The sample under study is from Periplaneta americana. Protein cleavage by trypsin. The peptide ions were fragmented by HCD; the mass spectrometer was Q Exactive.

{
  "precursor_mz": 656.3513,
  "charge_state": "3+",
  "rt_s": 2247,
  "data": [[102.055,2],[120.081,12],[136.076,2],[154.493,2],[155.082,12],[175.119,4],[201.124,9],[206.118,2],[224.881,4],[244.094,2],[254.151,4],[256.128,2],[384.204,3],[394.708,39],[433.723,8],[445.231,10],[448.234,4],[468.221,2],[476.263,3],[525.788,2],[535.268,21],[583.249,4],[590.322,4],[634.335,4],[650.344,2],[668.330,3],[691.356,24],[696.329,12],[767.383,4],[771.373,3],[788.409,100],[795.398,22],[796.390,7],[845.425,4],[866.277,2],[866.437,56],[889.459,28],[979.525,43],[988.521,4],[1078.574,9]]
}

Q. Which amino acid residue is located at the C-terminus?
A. That is arginine (R).

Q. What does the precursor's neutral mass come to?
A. 1966.032 Da = 3 × (m/z − 1.00728).

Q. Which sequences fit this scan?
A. AGTTHDLVALVTPGVSAAMR (prob. 99%)

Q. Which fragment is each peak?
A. 175.119 y1 +R, 448.234 y4 +AAM, 535.268 y5 +S, 634.335 y6 +V, 691.356 y7 +G, 788.409 y8 +P, 394.708 y8++, 889.459 y9 +T, 445.231 y9++, 988.521 y10 +V, 468.221 b5, 583.249 b6 +D, 696.329 b7 +L, 795.398 b8 +V, 866.437 b9 +A, 433.723 b9++, 979.525 b10 +L, 590.322 b12++ +VT, 650.344 p-H2O+++, 155.082 int PG, 201.124 int VT, 254.151 int PGV, 256.128 int TPG